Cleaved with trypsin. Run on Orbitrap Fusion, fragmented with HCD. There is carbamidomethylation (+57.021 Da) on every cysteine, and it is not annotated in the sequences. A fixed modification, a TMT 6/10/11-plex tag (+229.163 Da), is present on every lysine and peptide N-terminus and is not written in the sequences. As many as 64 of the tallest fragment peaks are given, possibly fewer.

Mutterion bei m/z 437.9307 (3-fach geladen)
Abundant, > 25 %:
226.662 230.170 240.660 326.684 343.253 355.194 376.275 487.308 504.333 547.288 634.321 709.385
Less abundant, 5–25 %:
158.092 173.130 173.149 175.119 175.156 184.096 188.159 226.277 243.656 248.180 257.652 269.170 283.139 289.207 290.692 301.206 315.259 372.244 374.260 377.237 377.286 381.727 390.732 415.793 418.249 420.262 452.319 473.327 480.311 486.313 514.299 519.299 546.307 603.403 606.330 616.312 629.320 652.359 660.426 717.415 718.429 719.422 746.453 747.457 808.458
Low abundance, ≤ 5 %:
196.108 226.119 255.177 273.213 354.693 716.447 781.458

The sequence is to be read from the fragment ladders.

The 3+ precursor ion, m/z 437.9307, has neutral mass 1310.770 Da.

y ions in order from the C-terminus, measured from water plus a proton (19.018):
y1 376.275: +357.257 = K(+229.16)
y2 504.333: +128.058 = Q
y3 603.403: +99.070 = V
y4 660.426: +57.023 = G
The last y ion falls 651.35 short of MH+, which corresponds to an open gap

b ions in order from the N-terminus, measured from a proton (1.007):
b1 343.253: +342.246 = L/I with the terminal +229.16
b2 480.311: +137.058 = H
b4 652.359: +172.048 = a mass that would fit D + G
b5 709.385: +57.026 = G
b6 808.458: +99.073 = V
From the last b ion up to MH+ less water: 485.31 = a mass that would fit K(+229.16) + Q

Putting the steps together: LH<172.048>GVQK. This is not a full sequence. L stands for leucine or isoleucine, which have the same mass.

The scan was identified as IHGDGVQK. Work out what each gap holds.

The gap of 172.048 is GD, calculated 172.048.
The peptide's calculated mass is 1310.771 Da.

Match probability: 0.99
Fragment assignments:
y1 376.275
y2 504.333
y3 603.403
y4 660.426
b1 343.253
b2 480.311
b2²⁺ 240.660
b3²⁺ 269.170
b4 652.359
b4²⁺ 326.684
b5 709.385
b5²⁺ 355.194
b6 808.458
y2-NH3 487.308
a1 315.259
a2 452.319
whole tag 230.170